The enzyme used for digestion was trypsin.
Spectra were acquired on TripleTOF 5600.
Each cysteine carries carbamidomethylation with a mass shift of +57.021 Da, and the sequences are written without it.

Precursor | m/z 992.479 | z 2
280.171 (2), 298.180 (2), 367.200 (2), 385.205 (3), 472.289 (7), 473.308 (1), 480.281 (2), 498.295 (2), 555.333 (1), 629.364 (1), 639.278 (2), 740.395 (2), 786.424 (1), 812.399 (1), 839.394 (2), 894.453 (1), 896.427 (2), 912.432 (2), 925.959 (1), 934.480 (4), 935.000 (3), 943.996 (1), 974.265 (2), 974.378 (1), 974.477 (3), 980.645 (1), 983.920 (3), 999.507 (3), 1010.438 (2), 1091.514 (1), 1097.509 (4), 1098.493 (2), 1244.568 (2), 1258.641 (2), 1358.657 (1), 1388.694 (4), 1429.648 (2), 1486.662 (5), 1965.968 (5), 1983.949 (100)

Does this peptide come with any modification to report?
Yes, this peptide has phosphorylation on S15.

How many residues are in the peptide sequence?
The peptide is 19 residues long.

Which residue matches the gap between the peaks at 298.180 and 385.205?
Gap 87.025: serine (S), residue mass 87.032.

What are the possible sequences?
SPLSIGGQFSNGLSS(ph)PSLR
Reliability: 0.95

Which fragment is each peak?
{"b(3)-H2O": 280.171, "b(3)": 298.180, "b(4)-H2O": 367.200, "b(4)": 385.205, "y(4)": 472.289, "b(5)-H2O": 480.281, "b(5)": 498.295, "y(5)": 639.278, "b(8)": 740.395, "y(7)": 839.394, "y(8)": 896.427, "b(10)": 974.477, "y(10)-H3PO4": 999.507, "y(10)": 1097.509, "y(11)": 1244.568, "b(13)": 1258.641, "y(14)-H3PO4": 1388.694, "y(13)": 1429.648, "y(14)": 1486.662, "precursor": 1983.949}

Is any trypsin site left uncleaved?
No.

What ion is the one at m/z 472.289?
Assignment for m/z 472.289: y(4), i.e. the last 4 residues (PSLR), charge 1+.

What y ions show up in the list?
y4, y5, y7, y8, y10, y11, y13 and y14.